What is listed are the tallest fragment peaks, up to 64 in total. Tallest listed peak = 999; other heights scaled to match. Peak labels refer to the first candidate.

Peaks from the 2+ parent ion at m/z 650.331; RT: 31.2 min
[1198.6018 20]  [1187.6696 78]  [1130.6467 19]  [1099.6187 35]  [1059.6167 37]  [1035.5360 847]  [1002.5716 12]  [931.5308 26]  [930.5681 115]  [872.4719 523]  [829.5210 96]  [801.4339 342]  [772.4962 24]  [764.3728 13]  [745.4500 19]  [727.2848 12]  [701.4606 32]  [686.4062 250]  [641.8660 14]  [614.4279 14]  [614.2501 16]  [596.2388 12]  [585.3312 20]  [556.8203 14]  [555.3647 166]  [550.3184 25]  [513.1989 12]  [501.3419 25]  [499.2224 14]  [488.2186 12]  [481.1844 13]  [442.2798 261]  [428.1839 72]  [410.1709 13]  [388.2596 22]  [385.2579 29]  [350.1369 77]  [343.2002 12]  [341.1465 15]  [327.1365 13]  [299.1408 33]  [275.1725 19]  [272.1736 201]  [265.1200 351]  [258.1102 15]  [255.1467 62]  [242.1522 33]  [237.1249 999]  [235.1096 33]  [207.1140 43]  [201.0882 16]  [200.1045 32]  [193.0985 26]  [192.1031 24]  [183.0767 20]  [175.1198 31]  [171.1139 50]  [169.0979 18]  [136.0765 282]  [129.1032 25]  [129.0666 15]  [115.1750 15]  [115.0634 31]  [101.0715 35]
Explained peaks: 136.0765 Imm-Y, 175.1198 y1+, 207.1140 int YA-CO, 235.1096 int YA, 237.1249 a2+, 255.1467 y2-NH3+, 265.1200 b2+, 272.1736 y2+, 299.1408 int YY-CO, 327.1365 int YY, 350.1369 int YAD, 385.2579 y3+, 410.1709 b3-H2O+, 428.1839 b3+, 442.2798 y4+, 499.2224 b4+, 513.1989 int YYAD, 555.3647 y5+, 596.2388 b5-H2O+, 614.2501 b5+, 686.4062 y6+, 727.2848 b6-H2O+, 801.4339 y7+, 872.4719 y8+, 1035.5360 y9+, 1198.6018 y10+
Candidate sequences:
  TYYADMLGIPR (firm)
Formula: C59H90N14O17S
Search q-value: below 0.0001
Measured neutral mass: 1298.647 Da
Residues whose order the peaks leave open: none
Likely co-fragmented peptide: IGAETGASILLGAK, charge 2, m/z 650.88; its peaks: 171.1139 b2+, 242.1522 b3+, 275.1725 y3+, 388.2596 y4+, 501.3419 y5+, 614.4279 y6+, 701.4606 y7+, 772.4962 y8+, 829.5210 y9+, 930.5681 y10+, 1059.6167 y11+, 1130.6467 y12+, 1187.6696 y13+

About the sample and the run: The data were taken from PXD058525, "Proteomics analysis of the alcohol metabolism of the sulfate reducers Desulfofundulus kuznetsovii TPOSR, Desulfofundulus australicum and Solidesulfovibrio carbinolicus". Sample conditions: material: cells; genotype: wild type; treatment: electron donor: ethanol; dose: 20 mM; medium: sulfate basal medium with cobalt and vitamin B12; time: mid-exponential phase. The digesting enzyme was trypsin. Tandem mass spectra were obtained on Orbitrap Exploris 480 by means of HCD fragmentation.